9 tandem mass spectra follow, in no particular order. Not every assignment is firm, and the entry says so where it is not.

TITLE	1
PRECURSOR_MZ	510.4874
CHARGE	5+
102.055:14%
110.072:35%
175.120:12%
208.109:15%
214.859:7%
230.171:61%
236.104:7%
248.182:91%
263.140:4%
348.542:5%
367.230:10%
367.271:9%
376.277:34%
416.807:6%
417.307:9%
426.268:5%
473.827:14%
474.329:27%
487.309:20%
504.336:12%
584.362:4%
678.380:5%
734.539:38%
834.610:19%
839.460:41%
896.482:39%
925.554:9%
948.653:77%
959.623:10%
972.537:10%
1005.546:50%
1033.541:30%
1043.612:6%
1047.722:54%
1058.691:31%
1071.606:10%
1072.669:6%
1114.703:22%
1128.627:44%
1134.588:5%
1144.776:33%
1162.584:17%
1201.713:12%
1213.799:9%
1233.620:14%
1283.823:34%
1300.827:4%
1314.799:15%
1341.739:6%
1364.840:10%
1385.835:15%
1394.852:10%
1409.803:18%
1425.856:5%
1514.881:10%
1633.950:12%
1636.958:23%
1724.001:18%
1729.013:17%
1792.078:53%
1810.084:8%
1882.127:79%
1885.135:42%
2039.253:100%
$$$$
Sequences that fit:
#1 [TMT6plex]-RGPPSDGHEALEK[TMT6plex]EVQALR via the M+1 peak: 90%
Modified residues: a TMT 6/10/11-plex tag on the N-terminus and a TMT 6/10/11-plex tag on K13
Calculated monoisotopic mass: 2546.3971 Da
Protein: TRIO and F-actin-binding protein (TRIOBP, Q9H2D6)
Organism: Homo sapiens
Residues the ladder does not order: R1-D6, K13-L18
Explained peaks:
ion	m/z
y1	175.120
y7	1072.669
y8	1201.713
y9	1314.799
y10	1385.835
y11	1514.881
b6	839.460
b7	896.482
b8	1033.541
b9	1162.584
b10	1233.620
b2-NH3	426.268
a8	1005.546
a9	1134.588
imm(E)	102.055
imm(H)	110.072
intact tag	230.171

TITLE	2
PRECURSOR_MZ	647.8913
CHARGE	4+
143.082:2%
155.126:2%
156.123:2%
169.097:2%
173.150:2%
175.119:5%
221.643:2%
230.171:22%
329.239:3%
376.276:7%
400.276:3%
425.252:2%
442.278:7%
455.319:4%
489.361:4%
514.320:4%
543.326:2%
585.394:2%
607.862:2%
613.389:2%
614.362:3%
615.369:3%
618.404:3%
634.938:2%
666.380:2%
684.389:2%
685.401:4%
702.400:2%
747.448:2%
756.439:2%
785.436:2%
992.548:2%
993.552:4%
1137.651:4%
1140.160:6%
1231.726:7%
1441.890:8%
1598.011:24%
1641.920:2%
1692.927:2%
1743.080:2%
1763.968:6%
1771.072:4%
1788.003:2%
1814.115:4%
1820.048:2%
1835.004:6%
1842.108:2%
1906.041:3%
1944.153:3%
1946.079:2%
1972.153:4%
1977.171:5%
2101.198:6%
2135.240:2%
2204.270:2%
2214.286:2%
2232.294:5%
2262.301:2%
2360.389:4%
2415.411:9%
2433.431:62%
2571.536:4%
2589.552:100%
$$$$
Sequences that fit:
#1 K[TMT6plex]PSAPK[TMT6plex]K[TMT6plex]GDSSAEELK[TMT6plex]: 75%
#2 [TMT6plex]-KPSAPK[TMT6plex]K[TMT6plex]GDSSAEELK[TMT6plex]: 15%
Protein: Large ribosomal subunit protein eL13 (RPL13, P26373)
Organism: Homo sapiens
Explained peaks for the leading candidate:
ion	m/z
y1	376.276
y2	489.361
y3	618.404
y4	747.448
y7	992.548
b2	455.319
b4	613.389
b11	1771.072
b12	1842.108
a4	585.394
a11	1743.080
a12	1814.115
intact tag	230.171

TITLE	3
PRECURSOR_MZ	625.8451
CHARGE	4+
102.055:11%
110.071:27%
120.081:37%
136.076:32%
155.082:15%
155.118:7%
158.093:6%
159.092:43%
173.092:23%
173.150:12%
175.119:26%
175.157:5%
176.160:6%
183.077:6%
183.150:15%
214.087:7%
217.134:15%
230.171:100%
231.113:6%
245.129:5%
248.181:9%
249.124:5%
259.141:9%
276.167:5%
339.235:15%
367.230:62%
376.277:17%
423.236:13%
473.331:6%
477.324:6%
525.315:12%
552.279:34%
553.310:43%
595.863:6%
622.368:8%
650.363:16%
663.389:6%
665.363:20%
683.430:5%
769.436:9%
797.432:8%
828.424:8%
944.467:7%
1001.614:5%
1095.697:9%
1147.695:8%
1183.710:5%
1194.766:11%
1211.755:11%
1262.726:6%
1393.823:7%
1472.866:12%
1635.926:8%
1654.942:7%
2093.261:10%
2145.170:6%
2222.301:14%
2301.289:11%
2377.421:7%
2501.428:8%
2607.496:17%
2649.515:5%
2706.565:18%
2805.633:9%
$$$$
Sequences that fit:
#1 EAPIDK[TMT6plex]K[TMT6plex]GNFNYIEFTR: 90%
Modified residues: a TMT 6/10/11-plex tag on K6 and a TMT 6/10/11-plex tag on K7
Calculated monoisotopic mass: 2499.3528 Da
Residues the ladder does not order: E1-N11
Explained peaks:
ion	m/z
y1	175.119
y2	276.167
y3	423.236
y4	552.279
y5	665.363
y6	828.424
b13³⁺	650.363
y1-NH3	158.093
y2-NH3	259.141
b2-H2O	183.077
b9-H2O	1393.823
b11-H2O	1654.942
a1	102.055
a2	173.092
int(PIDK[TMT6plex])	683.430
imm(F)	120.081
imm(Y)	136.076
intact tag	230.171

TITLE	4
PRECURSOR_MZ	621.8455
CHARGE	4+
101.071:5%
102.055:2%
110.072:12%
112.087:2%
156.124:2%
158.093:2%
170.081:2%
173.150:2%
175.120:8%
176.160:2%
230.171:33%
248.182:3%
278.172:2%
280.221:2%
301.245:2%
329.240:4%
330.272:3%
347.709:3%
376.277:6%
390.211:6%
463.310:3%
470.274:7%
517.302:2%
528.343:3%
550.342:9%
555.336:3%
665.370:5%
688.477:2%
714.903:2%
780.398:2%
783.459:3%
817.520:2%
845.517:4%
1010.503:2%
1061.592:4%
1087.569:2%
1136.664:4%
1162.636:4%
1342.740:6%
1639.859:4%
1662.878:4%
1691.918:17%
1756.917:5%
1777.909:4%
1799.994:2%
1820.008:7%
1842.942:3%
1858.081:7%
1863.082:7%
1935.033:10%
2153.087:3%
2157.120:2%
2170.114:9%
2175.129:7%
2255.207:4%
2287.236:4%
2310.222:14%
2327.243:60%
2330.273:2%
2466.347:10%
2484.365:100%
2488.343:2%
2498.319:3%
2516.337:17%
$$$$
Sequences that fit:
#1 [TMT6plex]-K[TMT6plex]EESETANK[TMT6plex]N[Deamidated]DSSK[TMT6plex]: 85%
#2 anything else: 15%
Modified residues: a TMT 6/10/11-plex tag on the N-terminus, a TMT 6/10/11-plex tag on K1, a TMT 6/10/11-plex tag on K9, deamidation on N10 and a TMT 6/10/11-plex tag on K14
Calculated monoisotopic mass: 2483.3527 Da
Protein: DNA topoisomerase 2-beta (TOP2B, Q02880)
Organism: Homo sapiens
Residues the ladder does not order: K1-E3, S4-E5, A7-K9
Explained peaks:
ion	m/z
y1	376.277
y2	463.310
y3	550.342
y4	665.370
y5	780.398
y11	1639.859
b3	845.517
b5	1061.592
b6	1162.636
b10	1820.008
b11	1935.033
a2	688.477
a3	817.520
parent	2484.365
imm(E)	102.055
intact tag	230.171

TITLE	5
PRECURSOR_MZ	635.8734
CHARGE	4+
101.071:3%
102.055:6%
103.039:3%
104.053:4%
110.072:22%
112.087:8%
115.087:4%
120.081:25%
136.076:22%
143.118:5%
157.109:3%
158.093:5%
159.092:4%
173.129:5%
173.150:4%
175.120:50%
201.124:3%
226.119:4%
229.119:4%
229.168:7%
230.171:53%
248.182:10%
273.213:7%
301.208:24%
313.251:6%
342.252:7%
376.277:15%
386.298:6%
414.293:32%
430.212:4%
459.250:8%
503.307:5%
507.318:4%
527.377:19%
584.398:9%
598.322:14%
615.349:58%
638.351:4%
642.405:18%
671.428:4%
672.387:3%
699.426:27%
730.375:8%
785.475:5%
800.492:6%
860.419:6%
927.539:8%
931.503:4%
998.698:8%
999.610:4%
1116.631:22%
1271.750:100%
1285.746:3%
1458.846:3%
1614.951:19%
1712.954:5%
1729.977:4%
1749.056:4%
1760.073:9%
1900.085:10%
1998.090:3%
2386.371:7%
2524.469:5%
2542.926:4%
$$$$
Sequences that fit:
#1 [TMT6plex]-AILN[Deamidated]GIDSINK[TMT6plex]VLDHFRR: 99%
Modified residues: a TMT 6/10/11-plex tag on the N-terminus, deamidation on N4 and a TMT 6/10/11-plex tag on K11
Calculated monoisotopic mass: 2539.4640 Da
Protein: Structural maintenance of chromosomes protein 3 (SMC3, Q9UQE7)
Organism: Homo sapiens
Residues the ladder does not order: I6-D7, S8-L13, H15-R17
Explained peaks:
ion	m/z
y1	175.120
y4	615.349
y5	730.375
b1	301.208
b2	414.293
b3	527.377
b4	642.405
b5	699.426
b7	927.539
y1-H2O	157.109
y1-NH3	158.093
y4-NH3	598.322
a1	273.213
a2	386.298
a5	671.428
int(SI-CO)	173.129
int(SI)	201.124
int(LN[Deamidated])	229.119
imm(H)	110.072
imm(R-NH3)	112.087
imm(F)	120.081
intact tag	230.171

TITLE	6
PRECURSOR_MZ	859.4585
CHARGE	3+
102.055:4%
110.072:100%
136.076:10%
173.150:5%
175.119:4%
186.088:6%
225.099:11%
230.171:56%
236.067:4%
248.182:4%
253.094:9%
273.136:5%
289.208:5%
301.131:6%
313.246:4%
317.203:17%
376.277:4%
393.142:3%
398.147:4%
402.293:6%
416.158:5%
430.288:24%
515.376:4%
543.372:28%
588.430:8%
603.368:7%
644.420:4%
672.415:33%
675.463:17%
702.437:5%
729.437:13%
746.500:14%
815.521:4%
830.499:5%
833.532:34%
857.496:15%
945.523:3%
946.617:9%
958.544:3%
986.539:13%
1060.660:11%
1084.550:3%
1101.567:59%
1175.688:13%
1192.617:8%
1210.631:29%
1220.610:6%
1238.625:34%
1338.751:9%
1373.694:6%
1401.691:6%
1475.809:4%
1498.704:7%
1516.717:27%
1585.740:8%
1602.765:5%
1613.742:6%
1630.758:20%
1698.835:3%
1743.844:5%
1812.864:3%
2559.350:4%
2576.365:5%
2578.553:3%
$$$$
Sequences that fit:
#1 [TMT6plex]-SLLEGQEDHYN[Deamidated]NLSASK[TMT6plex]VL: 98%
Modified residues: a TMT 6/10/11-plex tag on the N-terminus, deamidation on N11 and a TMT 6/10/11-plex tag on K17
Calculated monoisotopic mass: 2575.3535 Da
Protein: Keratin, type I cytoskeletal 19 (KRT19, P08727)
Organism: Homo sapiens
Residues the ladder does not order: K17-L19
Explained peaks:
ion	m/z
y3	588.430
y4	675.463
y5	746.500
y6	833.532
y7	946.617
y8	1060.660
y9	1175.688
y10	1338.751
y11	1475.809
b1	317.203
b2	430.288
b3	543.372
b4	672.415
b5	729.437
b6	857.496
b7	986.539
b8	1101.567
b9	1238.625
b10	1401.691
b11	1516.717
b12	1630.758
b13	1743.844
y6-H2O	815.521
b8-NH3	1084.550
b9-H2O	1220.610
b11-H2O	1498.704
b12-NH3	1613.742
b14-H2O	1812.864
a1	289.208
a2	402.293
a3	515.376
a4	644.420
a7	958.544
a9	1210.631
a10	1373.694
a12	1602.765
parent	2576.365
int(GQ)	186.088
int(DH-CO)	225.099
int(DH)	253.094
int(HY-CO)	273.136
int(HY)	301.131
int(YN[Deamidated]N)	393.142
int(DHY)	416.158
int(SASK[TMT6plex])	603.368
imm(E)	102.055
imm(H)	110.072
imm(Y)	136.076
intact tag	230.171

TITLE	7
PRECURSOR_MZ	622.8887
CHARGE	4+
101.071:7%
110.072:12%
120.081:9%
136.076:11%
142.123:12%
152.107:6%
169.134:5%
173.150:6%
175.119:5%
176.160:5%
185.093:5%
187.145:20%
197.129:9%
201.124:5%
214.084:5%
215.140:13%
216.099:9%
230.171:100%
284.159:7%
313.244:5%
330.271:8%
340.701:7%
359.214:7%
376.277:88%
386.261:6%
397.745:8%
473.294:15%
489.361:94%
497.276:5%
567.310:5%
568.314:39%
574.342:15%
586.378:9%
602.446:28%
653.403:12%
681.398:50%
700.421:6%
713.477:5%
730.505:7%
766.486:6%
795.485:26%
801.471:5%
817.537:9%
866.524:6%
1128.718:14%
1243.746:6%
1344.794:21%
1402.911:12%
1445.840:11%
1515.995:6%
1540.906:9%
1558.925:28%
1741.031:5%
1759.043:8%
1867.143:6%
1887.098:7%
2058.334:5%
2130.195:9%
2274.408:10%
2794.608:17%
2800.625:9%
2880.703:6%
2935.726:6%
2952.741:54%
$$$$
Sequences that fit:
#1 LTTDK[TMT6plex]ANIK[TMT6plex]DLSQILK[TMT6plex]: 99%
Modified residues: a TMT 6/10/11-plex tag on K5, a TMT 6/10/11-plex tag on K9 and a TMT 6/10/11-plex tag on K16
Calculated monoisotopic mass: 2487.5245 Da
Protein: Syntaxin-binding protein 2 (STXBP2, Q15833)
Organism: Homo sapiens
Residues the ladder does not order: L1-T2, T3-D4, K5-N7, K9-D10
Explained peaks:
ion	m/z
y1	376.277
y2	489.361
y3	602.446
y4	730.505
y5	817.537
y8	1402.911
y9	1515.995
y12	2058.334
y14	2274.408
b2	215.140
b10	1558.925
b12	1759.043
b13	1887.098
y4-NH3	713.477
b2-H2O	197.129
b10-H2O	1540.906
b12-H2O	1741.031
a2	187.145
int(TDK[TMT6plex])	574.342
int(IK[TMT6plex]D)	586.378
int(NIK[TMT6plex]D)	700.421
imm(Q)	101.071
intact tag	230.171

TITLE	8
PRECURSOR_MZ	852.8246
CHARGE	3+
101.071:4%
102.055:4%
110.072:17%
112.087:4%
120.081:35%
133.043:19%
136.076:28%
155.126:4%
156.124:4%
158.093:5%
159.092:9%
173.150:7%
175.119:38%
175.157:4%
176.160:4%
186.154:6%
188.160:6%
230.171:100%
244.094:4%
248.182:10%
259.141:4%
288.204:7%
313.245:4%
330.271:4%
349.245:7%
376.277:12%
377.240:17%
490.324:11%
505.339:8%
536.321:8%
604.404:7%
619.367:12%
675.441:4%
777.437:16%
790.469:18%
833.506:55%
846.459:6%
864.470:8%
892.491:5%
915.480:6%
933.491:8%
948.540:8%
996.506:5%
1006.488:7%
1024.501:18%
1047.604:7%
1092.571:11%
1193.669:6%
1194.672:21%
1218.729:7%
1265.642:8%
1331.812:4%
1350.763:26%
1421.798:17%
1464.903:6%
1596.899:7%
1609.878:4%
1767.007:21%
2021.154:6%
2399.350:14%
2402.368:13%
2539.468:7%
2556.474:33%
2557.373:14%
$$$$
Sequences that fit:
#1 [TMT6plex]-KFVADGIFK[TMT6plex]AELNEFLTR: 90%
Modified residues: a TMT 6/10/11-plex tag on the N-terminus and a TMT 6/10/11-plex tag on K9
Calculated monoisotopic mass: 2555.4517 Da
Protein: Small ribosomal subunit protein uS3 (RPS3, P23396)
Organism: Homo sapiens
Residues the ladder does not order: K1-F2, G6-I7, F8-K9, A10-E11, L12-E14, F15-T17
Explained peaks:
ion	m/z
y1	175.119
y4	536.321
y7	892.491
y9	1092.571
y11	1596.899
y13	1767.007
b2	505.339
b3	604.404
b4	675.441
b5	790.469
b9	1464.903
b14	2021.154
y1-NH3	158.093
y2-NH3	259.141
a1	330.271
parent	2556.474
int(ADG)	244.094
imm(E)	102.055
imm(R-NH3)	112.087
imm(F)	120.081
intact tag	230.171

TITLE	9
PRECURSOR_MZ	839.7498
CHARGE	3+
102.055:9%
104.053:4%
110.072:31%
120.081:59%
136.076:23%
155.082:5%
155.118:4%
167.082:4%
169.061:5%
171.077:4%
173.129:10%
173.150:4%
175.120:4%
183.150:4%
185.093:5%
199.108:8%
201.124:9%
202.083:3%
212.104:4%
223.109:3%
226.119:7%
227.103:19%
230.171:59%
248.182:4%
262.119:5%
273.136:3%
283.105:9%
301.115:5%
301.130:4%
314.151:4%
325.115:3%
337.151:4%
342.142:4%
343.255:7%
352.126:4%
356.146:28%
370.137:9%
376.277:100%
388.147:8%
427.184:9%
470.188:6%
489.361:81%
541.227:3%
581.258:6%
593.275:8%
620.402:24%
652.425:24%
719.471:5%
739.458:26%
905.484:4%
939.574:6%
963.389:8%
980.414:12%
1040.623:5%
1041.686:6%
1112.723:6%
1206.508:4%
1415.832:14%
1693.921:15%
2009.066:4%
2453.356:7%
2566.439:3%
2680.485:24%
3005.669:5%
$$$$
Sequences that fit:
#1 EGNSPSFFNPEEAATVTSYLK[TMT6plex]: 99%
Modified residues: a TMT 6/10/11-plex tag on K21
Calculated monoisotopic mass: 2516.2274 Da
Protein: Helicase MOV-10 (MOV10, Q9HCE1)
Organism: Homo sapiens
Residues the ladder does not order: E1-N3, P5-N9, P10-E11, E12-A14, V16-T17
Explained peaks:
ion	m/z
y1	376.277
y2	489.361
y3	652.425
y4	739.458
y6	939.574
y7	1040.623
b3	301.115
b4	388.147
b9	980.414
b11	1206.508
b2-H2O	169.061
b3-H2O	283.105
b4-H2O	370.137
b9-NH3	963.389
a1	102.055
int(SP-H2O)	167.082
int(TV-CO)	173.129
int(SP)	185.093
int(PE-CO)	199.108
int(TV)	201.124
int(NS)	202.083
int(NP)	212.104
int(PE)	227.103
int(FN)	262.119
int(PEE)	356.146
int(PEEA)	427.184
int(NPEE)	470.188
int(PSFFN)	593.275
imm(F)	120.081
imm(Y)	136.076
intact tag	230.171

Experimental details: The sample was obtained from Homo sapiens. Digestion protease: trypsin. MS instrument: Q Exactive HF-X. Fragments with a clear isotope pattern were recalculated as singly charged ions.